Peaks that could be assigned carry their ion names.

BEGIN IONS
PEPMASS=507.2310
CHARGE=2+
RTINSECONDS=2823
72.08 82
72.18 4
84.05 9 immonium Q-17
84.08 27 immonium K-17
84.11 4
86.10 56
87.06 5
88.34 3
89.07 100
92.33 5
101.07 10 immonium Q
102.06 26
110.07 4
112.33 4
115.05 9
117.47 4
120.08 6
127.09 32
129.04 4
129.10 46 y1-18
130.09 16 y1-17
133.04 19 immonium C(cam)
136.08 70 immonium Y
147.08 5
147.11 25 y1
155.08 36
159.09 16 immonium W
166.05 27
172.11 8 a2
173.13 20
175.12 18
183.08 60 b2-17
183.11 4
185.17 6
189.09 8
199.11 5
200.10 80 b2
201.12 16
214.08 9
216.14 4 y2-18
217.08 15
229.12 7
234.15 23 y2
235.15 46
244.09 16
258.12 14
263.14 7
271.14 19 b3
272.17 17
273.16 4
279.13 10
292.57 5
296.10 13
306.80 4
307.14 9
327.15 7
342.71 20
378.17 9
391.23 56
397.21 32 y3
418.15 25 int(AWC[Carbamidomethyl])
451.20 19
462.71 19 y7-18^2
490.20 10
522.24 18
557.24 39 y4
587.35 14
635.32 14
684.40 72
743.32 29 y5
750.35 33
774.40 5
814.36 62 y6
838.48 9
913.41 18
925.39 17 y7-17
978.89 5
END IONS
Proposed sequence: AQAWC[Carbamidomethyl]YSK
Probability correct: 0.99
PTMs: carbamidomethylation on C5
Share of listed intensity explained: 40%
Backbone bonds with an ion: 6 of 7
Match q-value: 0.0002
Order taken from the database: A1-Q2

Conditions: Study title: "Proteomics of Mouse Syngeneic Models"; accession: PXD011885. Sample source (organism): Mus musculus. Protease: trypsin. MS/MS on Q Exactive, fragmentation by HCD.